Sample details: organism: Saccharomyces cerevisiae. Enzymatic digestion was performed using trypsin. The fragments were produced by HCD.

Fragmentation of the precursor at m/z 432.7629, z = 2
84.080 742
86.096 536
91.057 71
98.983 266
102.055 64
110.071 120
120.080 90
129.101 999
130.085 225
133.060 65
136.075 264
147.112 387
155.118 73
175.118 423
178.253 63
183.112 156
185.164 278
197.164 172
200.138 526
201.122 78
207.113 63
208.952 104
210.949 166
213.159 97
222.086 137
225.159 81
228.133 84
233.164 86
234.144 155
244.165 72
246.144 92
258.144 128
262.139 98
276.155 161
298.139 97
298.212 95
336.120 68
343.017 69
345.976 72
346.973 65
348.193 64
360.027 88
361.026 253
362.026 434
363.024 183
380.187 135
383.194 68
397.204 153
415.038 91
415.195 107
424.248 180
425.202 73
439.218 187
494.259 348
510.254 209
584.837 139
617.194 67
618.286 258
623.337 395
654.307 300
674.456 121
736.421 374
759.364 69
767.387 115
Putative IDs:
- KLLAYEK (very strong, 99%)
PTMs: none; Calculated monoisotopic mass: 863.5117 Da; Mass error: -0.5 ppm; Bonds covered: 6 of 6; Neutral mass: 863.511 Da
Fragment assignments:
- 147.112: y1 +K
- 276.155: y2 +E
- 439.218: y3 +Y
- 510.254: y4 +A
- 623.337: y5 +L
- 736.421: y6 +L
- 129.101: y1-18
- 130.085: y1-17
- 258.144: y2-18
- 225.159: b2-17
- 424.248: parent-17^2+
- 298.212: LLA internal
- 348.193: LAY internal
- 84.080: imm K-17
- 86.096: imm L/I
- 102.055: imm E
- 136.075: imm Y